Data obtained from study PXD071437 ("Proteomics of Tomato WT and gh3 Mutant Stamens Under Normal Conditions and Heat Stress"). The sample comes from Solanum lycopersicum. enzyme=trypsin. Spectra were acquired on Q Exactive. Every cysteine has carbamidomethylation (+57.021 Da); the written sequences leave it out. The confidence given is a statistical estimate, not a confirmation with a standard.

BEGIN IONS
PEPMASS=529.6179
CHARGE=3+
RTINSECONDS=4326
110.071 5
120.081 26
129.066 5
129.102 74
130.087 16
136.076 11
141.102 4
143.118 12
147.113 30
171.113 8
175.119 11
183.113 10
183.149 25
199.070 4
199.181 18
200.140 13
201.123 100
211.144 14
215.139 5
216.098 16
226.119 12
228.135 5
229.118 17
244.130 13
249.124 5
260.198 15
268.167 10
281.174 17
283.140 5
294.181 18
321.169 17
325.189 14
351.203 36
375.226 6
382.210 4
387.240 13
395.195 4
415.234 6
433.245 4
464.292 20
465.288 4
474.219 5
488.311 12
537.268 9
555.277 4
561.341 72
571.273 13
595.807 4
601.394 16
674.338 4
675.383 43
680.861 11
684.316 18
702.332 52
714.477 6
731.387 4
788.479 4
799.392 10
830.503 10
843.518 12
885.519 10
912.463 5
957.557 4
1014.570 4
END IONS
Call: DLDKTEPLNPLGFK (99%)
Formula: C72H115N17O23; Precursor mass error: -2.1 ppm; Explained intensity: 72%; Bond coverage: 10 of 13; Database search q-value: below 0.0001; Organism: Solanum lycopersicum; Order not fixed by the main ion series: D1-L2, D3-T5
Annotated peaks: 201.12 (a2), 129.10 (y1-H2O), 561.34 (y5), 702.33 (b6), 675.38 (y6), 351.20 (y3), 147.11 (y1), 120.08 (imm(F)), 183.15 (PL-CO internal), 464.29 (y4), 294.18 (y2), 684.32 (b6-H2O), 281.17 (y5^2+), 229.12 (b2), 130.09 (y1-NH3), 211.14 (PL internal), 325.19 (PLN internal), 244.13 (DK internal), 200.14 (LN-CO internal), 143.12 (LG-CO internal), 885.52 (y8), 268.17 (PLG internal), 799.39 (b7), 171.11 (LG internal), 415.23 (PLGF internal), 474.22 (DKTE internal), 912.46 (b8), 228.14 (LN internal), 1014.57 (y9), 555.28 (b5-H2O), 674.34 (a6), 382.21 (NPLG internal)